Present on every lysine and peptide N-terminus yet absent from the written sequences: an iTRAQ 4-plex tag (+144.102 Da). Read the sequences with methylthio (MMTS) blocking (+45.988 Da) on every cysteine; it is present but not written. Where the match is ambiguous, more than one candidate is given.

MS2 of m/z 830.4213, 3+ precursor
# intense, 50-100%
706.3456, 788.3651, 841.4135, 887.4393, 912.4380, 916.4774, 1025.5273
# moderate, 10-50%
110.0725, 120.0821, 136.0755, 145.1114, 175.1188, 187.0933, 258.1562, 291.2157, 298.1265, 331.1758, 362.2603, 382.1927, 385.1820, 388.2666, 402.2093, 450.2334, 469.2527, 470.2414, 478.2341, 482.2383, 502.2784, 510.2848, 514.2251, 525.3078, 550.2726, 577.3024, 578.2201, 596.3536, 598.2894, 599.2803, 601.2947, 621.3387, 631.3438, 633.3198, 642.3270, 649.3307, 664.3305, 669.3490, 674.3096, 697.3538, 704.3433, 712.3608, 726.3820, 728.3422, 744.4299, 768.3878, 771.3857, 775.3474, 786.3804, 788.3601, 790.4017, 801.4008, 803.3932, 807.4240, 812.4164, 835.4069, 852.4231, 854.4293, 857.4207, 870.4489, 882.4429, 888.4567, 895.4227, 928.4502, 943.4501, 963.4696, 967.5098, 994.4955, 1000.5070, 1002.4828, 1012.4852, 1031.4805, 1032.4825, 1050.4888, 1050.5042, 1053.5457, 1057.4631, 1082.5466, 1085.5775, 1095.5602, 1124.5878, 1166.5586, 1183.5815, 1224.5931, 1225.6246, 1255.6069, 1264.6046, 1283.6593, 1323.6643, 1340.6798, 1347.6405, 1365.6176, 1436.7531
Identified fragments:
- Imm-H, 110.0725
- Imm-F, 120.0821
- Imm-Y, 136.0755
- y1, 291.2157
- b2, 331.1758
- a3, 450.2334
- b3, 478.2341
- y3, 525.3078
- b4, 577.3024
- y4, 596.3536
- b5, 706.3456
- b12²⁺, 726.3820
- b6, 803.3932
- y6, 854.4293
- b7, 916.4774
- y7, 967.5098
- b8, 1053.5457
- y9, 1095.5602
- y10, 1224.5931
- y11, 1323.6643
- y12, 1436.7531
Best hit: GEFVEPIHIVEGALEEAYAK
Confidence in the match: fairly high
Modifications: only the fixed ones
Calculated monoisotopic mass: 2488.3093 Da
Protein match: NADH-quinone oxidoreductase subunit F (DN052_09465, A0A2W1K299)
Position in protein: 127-146
Taxon: Acidithiobacillus ferrooxidans

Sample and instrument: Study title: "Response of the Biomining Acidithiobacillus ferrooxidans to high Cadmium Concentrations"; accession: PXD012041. Sample origin: Acidithiobacillus ferrooxidans ATCC 53993. Sample details: strain: ATCC 53993; material: cells; itraq mix: control (114), adapted to 100 mM CdSO4 (115), 60 min shock in 75 mM CdSO4 (116). Peptides were produced with trypsin as the protease. Instrument = TripleTOF 5600.